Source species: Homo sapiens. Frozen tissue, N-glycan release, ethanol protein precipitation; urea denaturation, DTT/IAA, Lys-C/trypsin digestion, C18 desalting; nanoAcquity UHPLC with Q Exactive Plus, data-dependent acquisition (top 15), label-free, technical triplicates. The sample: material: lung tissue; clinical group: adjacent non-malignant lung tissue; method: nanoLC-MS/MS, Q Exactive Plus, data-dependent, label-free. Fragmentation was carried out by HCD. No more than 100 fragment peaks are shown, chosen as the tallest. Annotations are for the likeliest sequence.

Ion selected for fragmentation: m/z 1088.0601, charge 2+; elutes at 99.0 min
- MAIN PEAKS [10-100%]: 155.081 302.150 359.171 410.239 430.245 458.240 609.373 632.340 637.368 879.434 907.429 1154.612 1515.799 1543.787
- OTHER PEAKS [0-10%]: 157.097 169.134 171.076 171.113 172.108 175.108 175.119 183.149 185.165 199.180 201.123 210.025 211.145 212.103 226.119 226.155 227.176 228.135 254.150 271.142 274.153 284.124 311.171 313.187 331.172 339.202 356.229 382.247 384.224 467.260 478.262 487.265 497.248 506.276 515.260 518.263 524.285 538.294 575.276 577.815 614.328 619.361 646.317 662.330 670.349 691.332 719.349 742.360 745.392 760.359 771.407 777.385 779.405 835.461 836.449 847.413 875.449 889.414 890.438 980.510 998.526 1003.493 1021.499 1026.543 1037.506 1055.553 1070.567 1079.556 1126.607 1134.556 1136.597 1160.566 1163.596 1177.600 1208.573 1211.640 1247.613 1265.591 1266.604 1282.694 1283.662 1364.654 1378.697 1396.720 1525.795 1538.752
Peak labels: 175.108 y2 +GV, 478.262 y5 +FGV, 632.340 y7 +PG, 779.405 y8 +F, 1021.499 y12, 1177.600 y14 +GV, 1538.752 y17 +PTY, 155.081 b2 +PG, 254.150 b3 +V, 311.171 b4 +G, 410.239 b5 +V, 467.260 b6 +G, 524.285 b7 +G, 637.368 b8 +I, 835.461 b10 +PT, 998.526 b11 +Y, 1055.553 b12 +G, 1154.612 b13 +V, 1211.640 b14 +G, 1282.694 b15 +A, 1396.720 b17 +GG, 1543.787 b18 +F, 157.097 y2-H2O, 313.187 y4-H2O, 506.276 b7-H2O, 619.361 b8-H2O, 980.510 b11-H2O, 1136.597 b13-H2O, 1378.697 b17-H2O, 1525.795 b18-H2O, 226.155 a3, 382.247 a5, 609.373 a8, 1515.799 a18, 1079.556 p-NH3(2+), 171.113 int GI, 183.149 int IP-CO, 211.145 int IP, 228.135 int GGI, 271.142 int GVGG, 302.150 int GFP, 359.171 int GGFP, 458.240 int PGFGV, 515.260 int PGFGVG, 518.263 int PTYGV
Likeliest peptide: PGVGVGGIPTYGVGAGGFPGFGVGV - 99%
Formula: C102H151N25O28
Error: -4.8 ppm
Bonds covered: 17 of 24
Observed mass: 2174.106 Da
Order not shown by the fragments: P1-G2, P9-T10, P19-G20, F21-V23, G24-V25